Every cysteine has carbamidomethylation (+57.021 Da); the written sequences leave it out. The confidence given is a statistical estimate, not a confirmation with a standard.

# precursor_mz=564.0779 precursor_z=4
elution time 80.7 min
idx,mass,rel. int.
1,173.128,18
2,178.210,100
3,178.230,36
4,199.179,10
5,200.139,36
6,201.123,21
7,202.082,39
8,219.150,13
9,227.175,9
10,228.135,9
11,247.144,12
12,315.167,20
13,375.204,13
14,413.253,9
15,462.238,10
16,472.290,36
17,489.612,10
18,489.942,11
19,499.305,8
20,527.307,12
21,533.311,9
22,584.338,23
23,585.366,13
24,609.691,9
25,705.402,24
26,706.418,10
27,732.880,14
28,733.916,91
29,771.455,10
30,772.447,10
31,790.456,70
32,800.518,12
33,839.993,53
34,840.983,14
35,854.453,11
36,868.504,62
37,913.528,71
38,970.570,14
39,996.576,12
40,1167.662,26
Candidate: LSNIFVIGK(+114.04)GNKPWISLPR 99%
PTMs: a diglycine remnant of ubiquitin on K9; Elemental formula: C105H169N29O26; Theoretical neutral mass: 2252.2794 Da; Explained intensity: 68%; Cleavages seen: 12 of 18; From protein: Small ribosomal subunit protein eS4, X isoform (RPS4X, P62701); Species: Homo sapiens; Order not shown by the fragments: L1-S2, G10-K12, S16-R19
What each peak is: y(12)++ 733.916 | y(15)++ 913.528 | y(13)++ 790.456 | y(7) 868.504 | y(14)++ 839.993 | SN internal 202.082 | y(4) 472.290 | y(10) 1167.662 | y(11)++ 705.402 | y(10)++ 584.338 | b(2) 201.123 | b(3) 315.167 | a(2) 173.128 | NIF internal 375.204 | y(5) 585.366 | FV-CO internal 219.150 | FV internal 247.144 | y(13)+++ 527.307 | y(12)+++ isotope 489.942 | SNIF internal 462.238 | y(6) 771.455 | y(12)+++ 489.612 | IGK(+114.04) internal 413.253 | y(4)-NH3++ 228.135

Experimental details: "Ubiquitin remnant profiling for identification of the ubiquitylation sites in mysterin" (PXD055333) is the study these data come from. Sample origin: Homo sapiens. Cleaved with trypsin. Spectra were recorded on Orbitrap Fusion Lumos using HCD fragmentation.